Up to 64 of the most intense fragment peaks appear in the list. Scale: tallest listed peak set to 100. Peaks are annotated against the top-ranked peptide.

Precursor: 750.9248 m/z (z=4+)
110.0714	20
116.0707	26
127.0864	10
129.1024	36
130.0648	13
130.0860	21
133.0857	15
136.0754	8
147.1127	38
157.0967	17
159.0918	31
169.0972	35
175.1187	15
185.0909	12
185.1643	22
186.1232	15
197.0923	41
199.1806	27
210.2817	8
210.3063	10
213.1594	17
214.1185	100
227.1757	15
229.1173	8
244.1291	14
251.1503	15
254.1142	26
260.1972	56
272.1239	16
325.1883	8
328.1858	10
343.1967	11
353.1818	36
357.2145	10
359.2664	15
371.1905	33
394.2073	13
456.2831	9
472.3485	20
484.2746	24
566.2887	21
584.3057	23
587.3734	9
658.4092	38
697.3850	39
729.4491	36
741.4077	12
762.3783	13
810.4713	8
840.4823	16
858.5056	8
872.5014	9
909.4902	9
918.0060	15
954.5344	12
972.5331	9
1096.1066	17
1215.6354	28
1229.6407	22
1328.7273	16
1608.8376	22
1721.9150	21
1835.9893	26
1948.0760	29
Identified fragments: 110.0714 -> imm H | 129.1024 -> y1-H2O | 130.0860 -> y1-NH3 | 147.1127 -> y1 | 157.0967 -> int. GV | 159.0918 -> imm W | 185.0909 -> int. PS | 185.1643 -> int. VI-CO | 186.1232 -> a2 | 197.0923 -> b2-NH3 | 199.1806 -> int. IL-CO | 213.1594 -> int. VI | 214.1185 -> b2 | 227.1757 -> int. IL | 229.1173 -> int. DL | 244.1291 -> int. SGV | 251.1503 -> int. HL | 254.1142 -> int. PSS-H2O | 260.1972 -> y2 | 272.1239 -> int. PSS | 328.1858 -> int. DLV | 357.2145 -> int. LSGV | 359.2664 -> y3 | 371.1905 -> int. PSSV | 394.2073 -> int. LE(+14.02)H | 472.3485 -> y4 | 484.2746 -> int. PSSVI | 566.2887 -> b6-H2O | 584.3057 -> b6 | 587.3734 -> y5 | 658.4092 -> y6 | 697.3850 -> b7 | 729.4491 -> y7 | 810.4713 -> b8 | 840.4823 -> y8-H2O | 909.4902 -> y16-NH3(2+) | 918.0060 -> y16(2+) | 954.5344 -> b10 | 972.5331 -> y9 | 1096.1066 -> y20(2+) | 1215.6354 -> y11 | 1328.7273 -> y12 | 1608.8376 -> y14 | 1721.9150 -> y15 | 1948.0760 -> y17
Rank 1: VNPSSVILSGVLLLE(+14.02)HLGWNEAADLVIK (confidence 85%)
Molecular formula: C138H226N34O40
Calculated monoisotopic mass: 2999.6696 Da
Mass error: +0.2 ppm
Share of listed intensity explained: 78%
Bonds covered: 19 of 27
Protein: Isocitrate dehydrogenase [NADP] (icd, P39126)
Organism: Bacillus subtilis
Observed mass: 2999.670 Da

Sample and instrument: The sample was obtained from Bacillus subtilis subsp. subtilis str. 168. Sample conditions: strain: 168. For digestion, trypsin was used. Source instrument: Q Exactive.